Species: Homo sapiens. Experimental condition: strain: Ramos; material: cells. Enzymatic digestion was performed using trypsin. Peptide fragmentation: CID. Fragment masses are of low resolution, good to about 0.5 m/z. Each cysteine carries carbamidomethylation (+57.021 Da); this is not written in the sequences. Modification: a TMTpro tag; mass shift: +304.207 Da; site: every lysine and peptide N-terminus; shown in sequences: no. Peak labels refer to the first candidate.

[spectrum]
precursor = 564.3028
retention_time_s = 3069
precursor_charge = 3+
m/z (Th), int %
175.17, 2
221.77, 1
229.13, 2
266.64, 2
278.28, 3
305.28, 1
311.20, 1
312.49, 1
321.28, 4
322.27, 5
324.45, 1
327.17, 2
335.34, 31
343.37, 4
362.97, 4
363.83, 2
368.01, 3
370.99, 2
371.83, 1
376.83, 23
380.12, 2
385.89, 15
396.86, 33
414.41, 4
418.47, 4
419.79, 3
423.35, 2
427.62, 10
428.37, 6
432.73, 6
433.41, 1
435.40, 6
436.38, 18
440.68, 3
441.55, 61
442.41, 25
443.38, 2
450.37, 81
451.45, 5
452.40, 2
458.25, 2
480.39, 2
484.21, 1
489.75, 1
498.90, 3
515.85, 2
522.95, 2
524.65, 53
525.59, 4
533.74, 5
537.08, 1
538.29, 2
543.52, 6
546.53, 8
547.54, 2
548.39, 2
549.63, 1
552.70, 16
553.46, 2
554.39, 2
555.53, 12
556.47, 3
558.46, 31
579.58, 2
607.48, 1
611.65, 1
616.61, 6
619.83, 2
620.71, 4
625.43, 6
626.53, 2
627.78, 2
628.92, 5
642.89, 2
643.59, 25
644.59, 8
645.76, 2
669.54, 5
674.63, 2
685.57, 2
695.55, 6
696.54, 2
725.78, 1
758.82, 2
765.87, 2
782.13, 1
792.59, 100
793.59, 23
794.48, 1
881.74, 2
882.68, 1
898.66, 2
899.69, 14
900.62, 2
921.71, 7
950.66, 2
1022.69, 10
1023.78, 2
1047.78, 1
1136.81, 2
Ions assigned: y2 at 322.27, y3 at 435.40, y5 at 695.55, y6 at 792.59, y6++ at 396.86, y7 at 921.71, y8 at 1022.69, y9 at 1136.81, y10++ at 625.43, b2 at 555.53, b3 at 669.54, b3++ at 335.34, b4++ at 385.89, b5 at 899.69, b5++ at 450.37, b6++ at 498.90, b8++ at 628.92, b9++ at 685.57, y3-NH3 at 418.47, y4-H2O at 546.53, b5-H2O++ at 441.55, a1 at 414.41, precursor-H2O+++ at 558.46, y4-H2O isotope at 547.54, b2 isotope at 556.47, y5 isotope at 696.54, y6 isotope at 793.59, b5 isotope at 900.62, y8 isotope at 1023.78
Leading candidate: HLNTEPMEIFR
Confidence: 99%
PTMs: only the fixed ones
Formula: C69[13C]7H120N18[15N]2O21S
Calculated mass: 1689.8833 Da
Explained intensity: 60%
Cleavages seen: 8 of 10
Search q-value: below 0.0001
Protein match: Signal transducer and activator of transcription 2 (STAT2, P52630)
Organism: Homo sapiens
Precursor neutral mass: 1689.887 Da